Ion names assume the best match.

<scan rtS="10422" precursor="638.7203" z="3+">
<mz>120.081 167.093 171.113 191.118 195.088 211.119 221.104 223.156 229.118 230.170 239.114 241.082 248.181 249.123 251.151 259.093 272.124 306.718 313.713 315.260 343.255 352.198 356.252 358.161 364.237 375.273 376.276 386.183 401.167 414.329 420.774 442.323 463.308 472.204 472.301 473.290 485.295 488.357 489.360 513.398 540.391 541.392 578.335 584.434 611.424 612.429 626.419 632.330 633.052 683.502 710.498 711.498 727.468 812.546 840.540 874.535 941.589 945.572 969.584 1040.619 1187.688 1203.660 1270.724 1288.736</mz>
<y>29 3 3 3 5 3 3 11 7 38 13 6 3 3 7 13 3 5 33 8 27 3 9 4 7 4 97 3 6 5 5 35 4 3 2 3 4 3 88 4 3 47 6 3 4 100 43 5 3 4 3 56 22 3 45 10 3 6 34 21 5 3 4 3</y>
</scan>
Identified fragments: 120.081 (Imm-F), 171.113 (internal-VA), 211.119 (internal-TH-CO), 221.104 (internal-TH-H2O), 223.156 (internal-HI-CO), 229.118 (internal-VE), 230.170 (whole tag), 239.114 (internal-TH), 241.082 (internal-EE-H2O), 249.123 (internal-FT), 251.151 (internal-HI), 259.093 (internal-EE), 313.713 (y3++), 315.260 (a1+), 343.255 (b1+), 352.198 (internal-THI), 358.161 (internal-VEE), 364.237 (y4++), 376.276 (y1+), 386.183 (internal-FTH), 414.329 (a2+), 442.323 (b2+), 473.290 (y6++), 489.360 (y2+), 513.398 (a3+), 541.392 (b3+), 584.434 (a4+), 612.429 (b4+), 626.419 (y3+), 683.502 (a5+), 711.498 (b5+), 727.468 (y4+), 812.546 (a6+), 840.540 (b6+), 874.535 (y5+), 941.589 (a7+), 945.572 (y6+), 969.584 (b7+), 1040.619 (b8+), 1187.688 (b9+), 1203.660 (y8+), 1270.724 (b10-H2O+), 1288.736 (b10+)
Leading candidate: (+229.16)-LVVAVEEAFTHIK(+229.16)
Confidence in the match: confident, 99%
Close rivals: none found
Formula: C84[13C]8H150N18[15N]2O23
Theoretical neutral mass: 1913.1392 Da
Error: -0.1 ppm
Matched intensity: 91%
Backbone bonds with an ion: 12 of 12
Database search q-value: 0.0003
Observed mass: 1913.139 Da

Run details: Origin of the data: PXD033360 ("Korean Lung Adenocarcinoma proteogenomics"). The biological source of the sample is Homo sapiens. The sample: material: lung tissue; clinical group: never-smoker lung adenocarcinoma without EGFR or ALK alteration; extract: tryptic peptides, high-pH reversed-phase fraction, global proteome; fraction: 15. Proteins were digested with trypsin. Spectra were acquired by HCD fragmentation; the instrument was Q Exactive.